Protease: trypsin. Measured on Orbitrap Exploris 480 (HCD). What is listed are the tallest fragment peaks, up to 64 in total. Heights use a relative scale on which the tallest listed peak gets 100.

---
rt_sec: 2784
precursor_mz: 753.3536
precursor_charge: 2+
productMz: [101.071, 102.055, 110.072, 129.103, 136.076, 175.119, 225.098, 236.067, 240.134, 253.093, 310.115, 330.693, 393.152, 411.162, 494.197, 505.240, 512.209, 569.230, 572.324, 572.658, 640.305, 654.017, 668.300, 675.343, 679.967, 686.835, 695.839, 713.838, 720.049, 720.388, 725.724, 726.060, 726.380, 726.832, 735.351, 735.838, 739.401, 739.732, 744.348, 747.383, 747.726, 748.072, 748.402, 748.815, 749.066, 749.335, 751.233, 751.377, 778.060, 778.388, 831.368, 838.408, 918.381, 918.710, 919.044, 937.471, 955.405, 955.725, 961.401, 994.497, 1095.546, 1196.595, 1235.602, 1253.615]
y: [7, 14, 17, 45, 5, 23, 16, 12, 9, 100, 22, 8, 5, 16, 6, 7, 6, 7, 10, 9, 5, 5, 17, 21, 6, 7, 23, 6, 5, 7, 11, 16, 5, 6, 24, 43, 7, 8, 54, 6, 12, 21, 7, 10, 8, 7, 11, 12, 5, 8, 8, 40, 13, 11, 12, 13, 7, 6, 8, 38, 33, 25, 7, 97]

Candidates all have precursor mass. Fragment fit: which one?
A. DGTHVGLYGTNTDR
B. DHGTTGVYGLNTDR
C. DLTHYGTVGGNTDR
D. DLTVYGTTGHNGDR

B.

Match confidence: 99%
Explained peaks: 110.072 (Imm-H) | 136.076 (Imm-Y) | 175.119 (y1) | 225.098 (a2) | 253.093 (b2) | 310.115 (b3) | 393.152 (b4-H2O) | 411.162 (b4) | 494.197 (b5-H2O) | 505.240 (y4) | 512.209 (b5) | 569.230 (b6) | 640.305 (a7) | 668.300 (b7) | 675.343 (y6) | 686.835 (y13-H2O^2) | 695.839 (y13^2) | 744.348 (prec-H2O^2) | 831.368 (b8) | 838.408 (y7) | 937.471 (y8) | 994.497 (y9) | 1095.546 (y10) | 1196.595 (y11) | 1235.602 (y12-H2O) | 1253.615 (y12)